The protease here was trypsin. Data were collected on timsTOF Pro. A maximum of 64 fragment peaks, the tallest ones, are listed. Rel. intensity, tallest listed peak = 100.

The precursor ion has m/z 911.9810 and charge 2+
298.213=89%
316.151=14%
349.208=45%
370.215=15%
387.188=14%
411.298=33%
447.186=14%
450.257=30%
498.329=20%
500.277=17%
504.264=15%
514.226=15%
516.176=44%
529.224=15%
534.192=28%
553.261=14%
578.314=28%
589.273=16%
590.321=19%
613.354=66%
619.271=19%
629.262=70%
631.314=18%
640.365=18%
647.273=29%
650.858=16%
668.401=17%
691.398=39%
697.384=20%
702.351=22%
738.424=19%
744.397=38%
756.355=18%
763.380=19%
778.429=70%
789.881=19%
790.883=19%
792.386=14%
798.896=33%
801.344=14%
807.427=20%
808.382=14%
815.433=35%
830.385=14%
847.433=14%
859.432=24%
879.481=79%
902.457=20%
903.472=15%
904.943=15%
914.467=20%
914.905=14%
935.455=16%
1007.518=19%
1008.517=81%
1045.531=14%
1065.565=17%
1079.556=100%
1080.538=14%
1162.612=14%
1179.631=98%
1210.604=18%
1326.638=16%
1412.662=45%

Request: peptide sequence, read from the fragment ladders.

The precursor appears at m/z 911.9810 with charge 2+; its neutral mass is 1821.947 Da.

y series, reading in from the C-terminus, initial value water plus a proton (19.018):
y ion 349.208: +330.190 = an unassigned stretch
y ion 450.257: +101.049 = T
y ion 578.314: +128.057 = Q
y ion 691.398: +113.084 = L/I
y ion 778.429: +87.031 = S
y ion 879.481: +101.052 = T
y ion 1008.517: +129.036 = E
y ion 1079.556: +71.039 = A
y ion 1210.604: +131.048 = M
y ion 1412.662: +202.058 = a gap, perhaps A + M, or D + S
What is left from the last y ion to MH+: 410.29 = an unassigned stretch

Reading from the N-terminal end, the b series starts at a proton (1.007):
b ion 298.213: +297.206 = an unassigned stretch
b ion 411.298: +113.085 = L/I
b ion 498.329: +87.031 = S
b ion 613.354: +115.025 = D
b ion 744.397: +131.043 = M
b ion 815.433: +71.036 = A
b ion 1045.531: +230.098 = a gap, perhaps E + T, or M + V

That gives [297.206 Da]LSDMAETSLQT[330.190 Da]; these steps do not settle the rest. Leu and Ile weigh the same, so both are written L.

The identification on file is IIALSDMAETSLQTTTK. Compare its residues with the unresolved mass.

297.206: IIA, 297.205 by calculation
330.190: TTK, 330.190 by calculation
Peptide mass: 1821.939 Da (calculated).

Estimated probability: 99%
Fragment ions: b3 at 298.213; int(LSD) at 316.151; y3 at 349.208; int(ALSD) at 387.188; b4 at 411.298; y4 at 450.257; b5 at 498.329; y5 at 578.314; b6 at 613.354; y6 at 691.398; b7 at 744.397; y14++ at 763.380; y7 at 778.429; y15-H2O++ at 789.881; y15++ at 798.896; b8 at 815.433; y8 at 879.481; precursor-NH3++ at 903.472; y9 at 1008.517; b10 at 1045.531; y10 at 1079.556; y11 at 1210.604; y13 at 1412.662